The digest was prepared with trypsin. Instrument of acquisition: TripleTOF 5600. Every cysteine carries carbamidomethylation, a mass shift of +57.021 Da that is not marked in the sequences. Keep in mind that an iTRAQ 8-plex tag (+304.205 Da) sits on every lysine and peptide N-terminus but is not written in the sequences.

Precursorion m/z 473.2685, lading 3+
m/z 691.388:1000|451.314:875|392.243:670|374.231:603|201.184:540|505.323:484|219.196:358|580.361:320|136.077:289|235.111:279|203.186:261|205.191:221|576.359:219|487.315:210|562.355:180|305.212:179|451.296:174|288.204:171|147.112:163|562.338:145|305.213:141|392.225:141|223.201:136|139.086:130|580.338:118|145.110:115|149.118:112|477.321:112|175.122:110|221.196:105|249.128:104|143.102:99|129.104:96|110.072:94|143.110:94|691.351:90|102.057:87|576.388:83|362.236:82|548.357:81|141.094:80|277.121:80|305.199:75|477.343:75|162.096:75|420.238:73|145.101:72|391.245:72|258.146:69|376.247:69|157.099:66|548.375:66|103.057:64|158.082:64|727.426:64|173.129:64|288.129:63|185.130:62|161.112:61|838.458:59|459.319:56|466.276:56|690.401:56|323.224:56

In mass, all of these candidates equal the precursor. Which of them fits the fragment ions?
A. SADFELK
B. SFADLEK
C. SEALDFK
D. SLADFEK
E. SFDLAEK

Best fit: D

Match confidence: good, 90%
Marked peaks:
305.212 → intact tag
392.243 → b1
451.314 → y1
487.315 → b2-H2O
505.323 → b2
548.375 → a3
562.355 → y2-H2O
576.359 → b3
580.361 → y2
691.388 → b4
727.426 → y3
838.458 → b5